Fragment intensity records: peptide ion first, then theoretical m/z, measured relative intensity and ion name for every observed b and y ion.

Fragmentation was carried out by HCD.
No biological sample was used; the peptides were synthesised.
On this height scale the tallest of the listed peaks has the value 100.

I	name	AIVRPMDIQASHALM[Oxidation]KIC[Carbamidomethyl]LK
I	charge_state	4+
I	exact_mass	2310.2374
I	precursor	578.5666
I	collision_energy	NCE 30
147.113 9 "y1"
185.128 15 "b2"
260.197 4 "y2"
284.197 2 "b3"
392.213 3 "b7++"
420.228 5 "y3"
440.298 2 "b4"
448.755 4 "b8++"
510.283 5 "y13+++"
512.784 2 "b9++"
533.312 3 "y4"
565.315 9 "y9++"
608.831 15 "y10++"
631.346 3 "b17+++"
644.349 38 "y11++"
660.348 3 "b12++"
676.690 11 "y17+++"
708.379 29 "y12++"
709.713 100 "y18+++"
747.407 13 "y19+++"
764.921 5 "y13++"
783.418 35 "b7"
896.502 9 "b8"

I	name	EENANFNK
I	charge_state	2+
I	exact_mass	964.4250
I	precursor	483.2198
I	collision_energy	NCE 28
147.113 45 "y1"
259.092 21 "b2"
261.156 47 "y2"
408.224 49 "y3"
522.267 85 "y4"
593.304 56 "y5"
707.347 100 "y6"
836.390 5 "y7"

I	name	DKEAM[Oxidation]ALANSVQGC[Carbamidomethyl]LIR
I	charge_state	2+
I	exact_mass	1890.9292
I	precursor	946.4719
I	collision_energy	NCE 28
175.119 26 "y1"
244.129 10 "b2"
288.203 5 "y2"
373.172 15 "b3"
401.287 8 "y3"
444.209 18 "b4"
561.318 4 "y4"
591.244 16 "b5"
618.339 34 "y5"
662.281 16 "b6"
746.398 35 "y6"
760.390 3 "y14++"
775.365 25 "b7"
824.911 3 "y15++"
845.466 19 "y7"
846.403 23 "b8"
888.958 25 "y16++"
932.498 38 "y8"
960.445 13 "b9"
1046.541 67 "y9"
1117.578 100 "y10"
1146.546 5 "b11"
1230.662 43 "y11"
1274.604 8 "b12"
1301.699 41 "y12"
1448.735 14 "y13"
1519.772 9 "y14"
1648.815 3 "y15"

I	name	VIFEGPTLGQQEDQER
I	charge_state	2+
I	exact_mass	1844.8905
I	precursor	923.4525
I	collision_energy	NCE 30
175.119 14 "y1"
213.160 35 "b2"
304.162 6 "y2"
360.228 12 "b3"
432.220 18 "y3"
546.292 9 "b5"
547.247 9 "y4"
650.810 19 "y11++"
676.290 10 "y5"
679.321 14 "y12++"
744.393 7 "b7"
804.348 15 "y6"
817.376 7 "y14++"
932.407 12 "y7"
989.428 100 "y8"
1102.512 22 "y9"
1300.613 37 "y11"
1357.634 52 "y12"
1486.677 17 "y13"
1633.745 12 "y14"

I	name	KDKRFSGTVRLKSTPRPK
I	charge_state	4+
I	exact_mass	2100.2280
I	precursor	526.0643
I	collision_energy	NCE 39
147.113 48 "y1"
244.129 4 "b2"
244.166 11 "y2"
249.163 3 "y4++"
497.319 14 "y4"
510.285 2 "b9++"
525.311 6 "y14+++"
577.344 30 "y15+++"
591.378 2 "y10++"
620.043 89 "y16+++"
652.381 6 "b17+++"
658.385 100 "y17+++"
670.412 6 "y12++"
685.399 8 "y6"
713.928 5 "y13++"
787.462 11 "y14++"
926.578 2 "y8"

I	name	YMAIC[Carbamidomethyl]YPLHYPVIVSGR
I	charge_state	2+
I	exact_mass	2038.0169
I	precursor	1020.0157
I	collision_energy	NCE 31
175.119 7 "y1"
232.140 2 "y2"
295.111 36 "b2"
319.172 13 "y3"
366.148 58 "b3"
418.241 11 "y4"
479.232 9 "b4"
514.288 8 "y9++"
531.325 6 "y5"
619.356 12 "y11++"
639.263 6 "b5"
700.888 10 "y12++"
727.446 73 "y7"
780.903 10 "y13++"
802.326 4 "b6"
837.445 7 "y14++"
872.964 12 "y15++"
890.509 47 "y8"
1012.463 6 "b8"
1027.568 29 "y9"
1140.652 10 "y10"
1149.522 11 "b9"
1237.705 100 "y11"
1312.585 8 "b10"
1400.769 22 "y12"
1560.799 18 "y13"
1673.883 2 "y14"

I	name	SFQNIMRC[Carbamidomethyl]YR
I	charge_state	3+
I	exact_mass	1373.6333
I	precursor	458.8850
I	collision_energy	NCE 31
175.119 5 "y1"
235.108 5 "b2"
327.661 2 "y4++"
338.182 2 "y2"
393.181 4 "y5++"
449.723 5 "y6++"
498.213 5 "y3"
506.744 31 "y7++"
570.774 100 "y8++"
644.308 14 "y9++"

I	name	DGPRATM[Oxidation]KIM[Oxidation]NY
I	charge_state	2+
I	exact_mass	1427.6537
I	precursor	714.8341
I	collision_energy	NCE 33
173.056 4 "b2"
182.081 99 "y1"
296.124 33 "y2"
426.210 12 "b4"
437.216 19 "b8++"
443.159 64 "y3"
493.758 43 "b9++"
497.247 9 "b5"
567.276 53 "b10++"
598.294 15 "b6"
624.297 24 "b11++"
657.321 100 "y11++"
684.339 8 "y5"
745.330 43 "b7"
873.425 31 "b8"
986.509 36 "b9"

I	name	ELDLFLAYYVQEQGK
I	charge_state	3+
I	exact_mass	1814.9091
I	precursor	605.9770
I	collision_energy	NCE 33
147.113 41 "y1"
204.134 22 "y2"
243.134 12 "b2"
332.193 38 "y3"
358.161 13 "b3"
461.235 44 "y4"
471.245 10 "b4"
589.294 75 "y5"
618.313 17 "b5"
688.362 100 "y6"
731.397 12 "b6"
802.435 20 "b7"
851.426 75 "y7"
1014.489 34 "y8"
1085.526 18 "y9"

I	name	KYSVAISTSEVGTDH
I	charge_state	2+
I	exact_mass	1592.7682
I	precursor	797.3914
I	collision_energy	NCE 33
156.077 100 "y1"
271.104 29 "y2"
292.166 12 "b2"
372.151 9 "y3"
379.198 6 "b3"
429.173 44 "y4"
478.266 2 "b4"
528.241 19 "y5"
549.303 4 "b5"
657.284 4 "y6"
744.316 8 "y7"

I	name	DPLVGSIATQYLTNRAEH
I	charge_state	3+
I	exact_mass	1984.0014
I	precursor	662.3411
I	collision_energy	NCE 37
156.077 100 "y1"
213.087 43 "b2"
285.119 8 "y2"
326.171 70 "b3"
356.156 4 "y3"
425.239 9 "b4"
482.261 3 "b5"
502.251 4 "y8++"
512.258 5 "y4"
566.281 3 "y9++"
569.293 2 "b6"
616.805 7 "y10++"
626.300 10 "y5"
652.323 7 "y11++"
708.865 4 "y12++"
727.348 31 "y6"
780.892 11 "y14++"
830.426 4 "y15++"
840.432 28 "y7"
1003.496 32 "y8"
1131.554 16 "y9"
1232.602 15 "y10"
1303.639 10 "y11"

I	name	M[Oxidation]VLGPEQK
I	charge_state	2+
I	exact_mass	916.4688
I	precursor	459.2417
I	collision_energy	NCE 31
147.113 15 "y1"
247.111 34 "b2"
251.137 3 "y4++"
275.171 22 "y2"
336.190 5 "y6++"
360.195 28 "b3"
404.214 2 "y3"
501.267 27 "y4"
558.288 82 "y5"
671.372 100 "y6"
770.441 11 "y7"

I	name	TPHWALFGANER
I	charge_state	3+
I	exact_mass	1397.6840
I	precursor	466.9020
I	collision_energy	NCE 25
175.119 3 "y1"
199.108 1 "b2"
209.606 1 "y3++"
245.124 2 "y4++"
261.627 1 "b4++"
273.635 5 "y5++"
297.145 4 "b5++"
304.162 2 "y2"
336.167 2 "b3"
347.169 22 "y6++"
353.687 5 "b6++"
403.711 1 "y7++"
418.204 23 "y3"
427.221 2 "b7++"
455.732 1 "b8++"
489.242 17 "y4"
491.251 1 "b9++"
522.246 2 "b4"
546.263 100 "y5"
548.272 1 "b10++"
593.283 21 "b5"
600.799 2 "y10++"
649.325 1 "y11++"
693.331 36 "y6"
706.367 34 "b6"
806.416 2 "y7"
853.436 3 "b7"
877.453 1 "y8"
910.457 3 "b8"
981.494 1 "b9"
1063.532 1 "y9"

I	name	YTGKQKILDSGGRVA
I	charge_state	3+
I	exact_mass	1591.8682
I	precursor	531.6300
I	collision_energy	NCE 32
265.118 27 "b2"
273.653 3 "y6++"
353.698 3 "b6++"
402.246 8 "y4"
410.240 20 "b7++"
450.235 3 "b4"
459.267 27 "y5"
466.782 12 "b8++"
508.298 7 "y10++"
524.295 10 "b9++"
546.299 88 "y6"
572.328 8 "y11++"
578.293 8 "b5"
596.322 2 "b11++"
636.375 9 "y12++"
661.326 100 "y7"
664.886 79 "y13++"
706.388 15 "b6"
715.410 46 "y14++"
774.410 66 "y8"
819.472 9 "b7"
887.495 18 "y9"
1015.589 7 "y10"
1143.648 3 "y11"